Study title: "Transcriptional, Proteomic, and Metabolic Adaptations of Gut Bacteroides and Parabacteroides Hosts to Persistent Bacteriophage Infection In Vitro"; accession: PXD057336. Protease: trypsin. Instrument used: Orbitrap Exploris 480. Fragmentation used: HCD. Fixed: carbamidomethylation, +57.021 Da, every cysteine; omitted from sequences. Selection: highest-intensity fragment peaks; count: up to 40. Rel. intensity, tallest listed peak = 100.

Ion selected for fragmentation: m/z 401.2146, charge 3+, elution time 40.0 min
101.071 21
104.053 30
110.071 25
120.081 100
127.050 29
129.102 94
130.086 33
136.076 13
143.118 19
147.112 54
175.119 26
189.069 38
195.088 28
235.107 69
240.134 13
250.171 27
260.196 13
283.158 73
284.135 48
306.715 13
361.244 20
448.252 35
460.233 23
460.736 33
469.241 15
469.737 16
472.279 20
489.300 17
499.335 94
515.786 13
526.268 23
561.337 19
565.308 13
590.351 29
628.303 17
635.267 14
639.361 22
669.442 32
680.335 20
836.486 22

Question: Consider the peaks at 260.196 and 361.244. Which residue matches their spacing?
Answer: The separation is 101.048, consistent with threonine (T) at residue mass 101.048.

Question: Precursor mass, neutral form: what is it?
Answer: Multiplying (m/z − 1.00728) by 3 gives a neutral mass of 1200.622 Da.

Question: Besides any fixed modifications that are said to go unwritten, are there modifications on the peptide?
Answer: No reportable modification.

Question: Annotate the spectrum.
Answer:
147.112  y1
260.196  y2
361.244  y3
489.300  y4
590.351  y5
836.486  y7
515.786  y9^2+
129.102  y1-H2O
130.086  y1-NH3
472.279  y4-NH3
101.071  imm(Q)
110.071  imm(H)
120.081  imm(F)

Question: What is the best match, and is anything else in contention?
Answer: GNGHFVTQTLK [very strong, 99%]

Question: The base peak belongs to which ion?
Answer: m/z 120.081 is due to imm(F), that is, the immonium ion of phenylalanine.

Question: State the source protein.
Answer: TonB-dependent receptor (DWZ95_21080, A0A415MXN0, Bacteroides intestinalis), residues 803 to 813 (other genes whose proteins hold it: 1).

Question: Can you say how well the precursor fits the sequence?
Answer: Error -2.6 ppm vs. calculated m/z 401.2157.

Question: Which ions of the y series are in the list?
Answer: y1, y2, y3, y4, y5, y7 and y9.